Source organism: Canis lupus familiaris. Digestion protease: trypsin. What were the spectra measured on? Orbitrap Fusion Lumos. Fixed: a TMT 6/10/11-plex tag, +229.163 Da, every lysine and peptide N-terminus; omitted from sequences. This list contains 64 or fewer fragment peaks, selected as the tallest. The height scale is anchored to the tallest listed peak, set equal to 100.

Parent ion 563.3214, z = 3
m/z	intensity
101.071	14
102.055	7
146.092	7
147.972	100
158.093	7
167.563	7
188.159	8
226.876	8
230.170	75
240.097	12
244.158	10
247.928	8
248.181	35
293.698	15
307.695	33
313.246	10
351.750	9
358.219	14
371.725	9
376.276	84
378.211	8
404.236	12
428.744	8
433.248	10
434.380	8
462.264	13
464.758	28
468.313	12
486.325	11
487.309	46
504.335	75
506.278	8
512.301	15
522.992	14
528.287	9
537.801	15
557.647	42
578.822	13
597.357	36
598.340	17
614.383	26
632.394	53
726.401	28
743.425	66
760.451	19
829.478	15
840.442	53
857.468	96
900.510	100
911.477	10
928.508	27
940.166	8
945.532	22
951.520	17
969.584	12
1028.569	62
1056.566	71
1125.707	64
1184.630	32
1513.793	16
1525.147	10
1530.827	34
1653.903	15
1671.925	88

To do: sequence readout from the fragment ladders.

A precursor at m/z 563.3214 with charge 3+ means a neutral mass of 1686.942 Da.

With water plus a proton (19.018) as the starting point, the y ladder from the C-terminus reads:
y1 376.276: +357.258 = K(+229.16)
y2 504.335: +128.059 = Q
y3 632.394: +128.059 = Q
y4 760.451: +128.057 = Q
y6 945.532: +185.081 = a gap that may be A + N, or G + Q (this step gives no order)
Beyond the last y ion, up to the whole peptide (MH+): 742.42 = residues left unassigned

For the b series, read from the N-terminus and start from a proton (1.007):
b ion 614.383: +613.376 = residues left unassigned
b ion 743.425: +129.042 = E
b ion 857.468: +114.043 = N
b ion 928.508: +71.040 = A
b ion 1056.566: +128.058 = Q
b ion 1184.630: +128.064 = Q
Step from the last b ion to MH+ less water: 485.31 = a gap that may be K(+229.16) + Q (this step gives no order)

That gives <gap 613.376>ENAQQQK; these steps do not settle the rest.

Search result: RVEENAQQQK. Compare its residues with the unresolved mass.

- [TMT6plex]-RVE: calculated 613.375, observed 613.376
The peptide's calculated mass is 1686.942 Da.

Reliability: 0.99
Annotated peaks:
101.07: immonium Q
102.06: immonium E
230.17: whole tag
244.16: y2-NH3++
307.70: b3++
376.28: y1
464.76: b6++
468.31: b2-NH3
486.33: y2-H2O
487.31: y2-NH3
504.34: y2
557.65: parent-NH3+++
597.36: b3-NH3
614.38: b3
632.39: y3
726.40: b4-NH3
743.43: b4
760.45: y4
829.48: a5
840.44: b5-NH3
857.47: b5
900.51: a6
911.48: b6-NH3
928.51: b6
945.53: y6
1028.57: a7
1056.57: b7
1184.63: b8